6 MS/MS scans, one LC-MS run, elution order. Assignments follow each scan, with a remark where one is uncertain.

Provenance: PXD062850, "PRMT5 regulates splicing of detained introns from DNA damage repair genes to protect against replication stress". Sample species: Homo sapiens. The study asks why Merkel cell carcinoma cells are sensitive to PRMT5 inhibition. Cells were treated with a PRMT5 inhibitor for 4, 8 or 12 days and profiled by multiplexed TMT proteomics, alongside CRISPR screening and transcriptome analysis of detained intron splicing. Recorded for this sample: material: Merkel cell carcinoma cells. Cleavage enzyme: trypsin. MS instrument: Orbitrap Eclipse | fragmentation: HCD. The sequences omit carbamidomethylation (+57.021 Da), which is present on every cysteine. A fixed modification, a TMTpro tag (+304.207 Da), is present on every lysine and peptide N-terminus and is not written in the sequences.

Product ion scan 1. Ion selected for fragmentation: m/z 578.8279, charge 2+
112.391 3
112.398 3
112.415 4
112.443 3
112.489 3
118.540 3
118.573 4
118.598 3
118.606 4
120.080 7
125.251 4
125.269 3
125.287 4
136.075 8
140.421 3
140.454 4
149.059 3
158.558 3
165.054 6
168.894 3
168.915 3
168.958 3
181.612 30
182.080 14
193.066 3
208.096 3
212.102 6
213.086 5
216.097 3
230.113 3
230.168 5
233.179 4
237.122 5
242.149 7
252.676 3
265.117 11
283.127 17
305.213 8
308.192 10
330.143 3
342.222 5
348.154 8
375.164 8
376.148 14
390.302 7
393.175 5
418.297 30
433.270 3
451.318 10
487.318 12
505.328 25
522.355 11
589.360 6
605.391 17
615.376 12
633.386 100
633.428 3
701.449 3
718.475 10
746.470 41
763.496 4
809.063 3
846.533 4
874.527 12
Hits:
- LSQLQTY [99%]
Elemental formula: C46[13C]7H86N10[15N]2O16 | Calculated monoisotopic mass: 1155.6460 Da | Mass error: -4.1 ppm | Taxon: Homo sapiens | Termini: one end was not made by the enzyme
Matched peaks: 136.075: imm Y | 182.080: y1 | 212.102: internal QT-H2O | 216.097: internal SQ | 230.113: internal QT | 242.149: internal QL | 265.117: y2-H2O | 283.127: y2 | 305.213: tag ion | 390.302: a1 | 393.175: y3-H2O | 418.297: b1 | 487.318: b2-H2O | 505.328: b2 | 605.391: a3 | 615.376: b3-H2O | 633.386: b3 | 718.475: a4 | 746.470: b4 | 846.533: a5 | 874.527: b5

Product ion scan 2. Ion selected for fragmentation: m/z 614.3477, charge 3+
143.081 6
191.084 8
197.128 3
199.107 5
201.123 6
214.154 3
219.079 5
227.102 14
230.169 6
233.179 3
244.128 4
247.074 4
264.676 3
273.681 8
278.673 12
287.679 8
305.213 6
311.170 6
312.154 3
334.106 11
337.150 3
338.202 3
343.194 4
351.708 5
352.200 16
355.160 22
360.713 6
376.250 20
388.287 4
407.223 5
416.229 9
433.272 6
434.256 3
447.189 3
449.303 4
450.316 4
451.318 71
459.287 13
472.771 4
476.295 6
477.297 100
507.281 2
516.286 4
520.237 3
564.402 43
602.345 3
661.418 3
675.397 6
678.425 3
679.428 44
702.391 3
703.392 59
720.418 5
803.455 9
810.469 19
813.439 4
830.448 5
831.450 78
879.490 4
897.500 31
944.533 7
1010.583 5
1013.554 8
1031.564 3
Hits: no confident match

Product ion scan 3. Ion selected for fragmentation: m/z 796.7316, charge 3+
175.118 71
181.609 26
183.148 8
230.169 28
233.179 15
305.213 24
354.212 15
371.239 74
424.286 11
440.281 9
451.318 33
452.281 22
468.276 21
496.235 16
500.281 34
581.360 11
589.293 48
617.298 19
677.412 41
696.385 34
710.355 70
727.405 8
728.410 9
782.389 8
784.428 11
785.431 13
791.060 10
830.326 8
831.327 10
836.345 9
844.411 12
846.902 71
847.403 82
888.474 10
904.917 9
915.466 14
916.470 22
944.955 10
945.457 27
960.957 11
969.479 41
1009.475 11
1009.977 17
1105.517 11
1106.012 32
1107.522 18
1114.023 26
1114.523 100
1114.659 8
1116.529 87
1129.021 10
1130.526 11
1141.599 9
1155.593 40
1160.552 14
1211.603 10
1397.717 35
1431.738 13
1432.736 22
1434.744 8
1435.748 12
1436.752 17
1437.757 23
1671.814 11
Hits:
- YIDSADLEPITSQEEPVR and a sodium ion in place of a proton (+21.982 Da), position not fixed by the fragments [90%]
Taxon: Homo sapiens
Matched peaks: 175.118: y1 | 305.213: tag ion | 354.212: y3-NH3 | 371.239: y3 | 440.281: a1 | 468.276: b1 | 500.281: y4 | 581.360: b2 | 696.385: b3 | 710.355: y12 2+ | 791.060: p-NH3 3+ | 844.411: y7 | 846.902: y15 2+ | 847.403: y15 2+ iso1 | 945.457: y8 | 960.957: y17 2+ | 969.479: b6 | 1155.593: y10

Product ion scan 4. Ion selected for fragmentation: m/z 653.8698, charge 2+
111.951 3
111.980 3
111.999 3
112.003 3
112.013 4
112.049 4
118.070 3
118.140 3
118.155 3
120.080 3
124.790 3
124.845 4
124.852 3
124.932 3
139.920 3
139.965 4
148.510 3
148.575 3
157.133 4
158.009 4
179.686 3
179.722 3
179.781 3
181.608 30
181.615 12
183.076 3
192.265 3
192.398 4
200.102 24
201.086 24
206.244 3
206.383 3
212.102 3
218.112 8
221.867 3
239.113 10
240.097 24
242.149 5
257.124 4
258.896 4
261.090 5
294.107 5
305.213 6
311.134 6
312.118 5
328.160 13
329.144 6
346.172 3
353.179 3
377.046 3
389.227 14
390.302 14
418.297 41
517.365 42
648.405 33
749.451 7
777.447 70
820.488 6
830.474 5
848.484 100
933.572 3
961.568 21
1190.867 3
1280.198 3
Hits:
- IVMEAIQQA [99%]
Elemental formula: C51[13C]7H100N12[15N]2O17S | Calculated monoisotopic mass: 1305.7287 Da | Mass error: -2.8 ppm | Taxon: Homo sapiens | Termini: one end was not made by the enzyme
Matched peaks: 200.102: y2-H2O | 201.086: y2-NH3 | 218.112: y2 | 242.149: internal IQ | 257.124: internal QQ | 261.090: internal ME | 305.213: tag ion | 328.160: y3-H2O | 329.144: y3-NH3 | 346.172: y3 | 390.302: a1 | 418.297: b1 | 517.365: b2 | 648.405: b3 | 749.451: a4 | 777.447: b4 | 820.488: a5 | 830.474: b5-H2O | 848.484: b5 | 933.572: a6 | 961.568: b6

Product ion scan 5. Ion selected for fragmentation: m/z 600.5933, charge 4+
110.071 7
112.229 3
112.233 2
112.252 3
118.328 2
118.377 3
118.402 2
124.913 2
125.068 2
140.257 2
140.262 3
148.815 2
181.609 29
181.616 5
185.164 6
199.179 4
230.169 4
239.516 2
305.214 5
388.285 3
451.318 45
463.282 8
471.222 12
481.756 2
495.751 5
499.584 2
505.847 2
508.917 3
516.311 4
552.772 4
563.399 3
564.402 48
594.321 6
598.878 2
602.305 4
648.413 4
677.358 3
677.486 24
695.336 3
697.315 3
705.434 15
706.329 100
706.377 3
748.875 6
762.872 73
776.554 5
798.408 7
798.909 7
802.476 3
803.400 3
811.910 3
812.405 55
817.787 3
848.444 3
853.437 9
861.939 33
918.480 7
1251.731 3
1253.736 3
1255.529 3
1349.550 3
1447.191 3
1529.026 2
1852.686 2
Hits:
- GTMTTGHNVADLVVILK, carrying a sodium ion in place of a proton (+21.982 Da) at an undetermined site [90%]
Taxon: Homo sapiens
Matched peaks: 110.071: imm H | 305.214: tag ion | 451.318: y1 | 463.282: b2 | 495.751: b7 2+ | 516.311: y11 3+ | 552.772: b8 2+ | 564.402: y2 | 594.321: b3 | 598.878: y8 2+ | 602.305: b9 2+ | 648.413: y9 2+ | 677.358: b4-H2O | 677.486: y3 | 705.434: y10 2+ | 706.329: b11 2+ | 762.872: b12 2+ | 776.554: y4 | 802.476: y12 2+ | 803.400: b13-H2O 2+ | 812.405: b13 2+ | 853.437: b6 | 861.939: b14 2+ | 918.480: b15 2+

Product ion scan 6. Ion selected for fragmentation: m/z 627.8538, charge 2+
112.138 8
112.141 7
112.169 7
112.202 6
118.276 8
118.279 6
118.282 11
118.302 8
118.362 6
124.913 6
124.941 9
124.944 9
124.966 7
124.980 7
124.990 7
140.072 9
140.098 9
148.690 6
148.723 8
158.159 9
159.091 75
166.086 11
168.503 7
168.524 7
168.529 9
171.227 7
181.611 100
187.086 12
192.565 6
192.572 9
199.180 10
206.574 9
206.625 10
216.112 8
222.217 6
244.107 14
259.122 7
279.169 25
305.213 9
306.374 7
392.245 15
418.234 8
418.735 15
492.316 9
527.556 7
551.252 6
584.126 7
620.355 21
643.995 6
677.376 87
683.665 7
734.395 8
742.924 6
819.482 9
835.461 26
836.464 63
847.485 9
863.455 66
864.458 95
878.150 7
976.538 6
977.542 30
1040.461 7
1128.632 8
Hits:
- SVEGWILF [98%]
Elemental formula: C55[13C]7H92N10[15N]2O15 | Calculated monoisotopic mass: 1253.6981 Da | Mass error: -4.0 ppm | Taxon: Homo sapiens | Termini: one end was not made by the enzyme
Matched peaks: 159.091: imm W | 166.086: y1 | 279.169: y2 | 305.213: tag ion | 392.245: b1 | 620.355: b3 | 677.376: b4 | 835.461: a5 | 863.455: b5 | 976.538: b6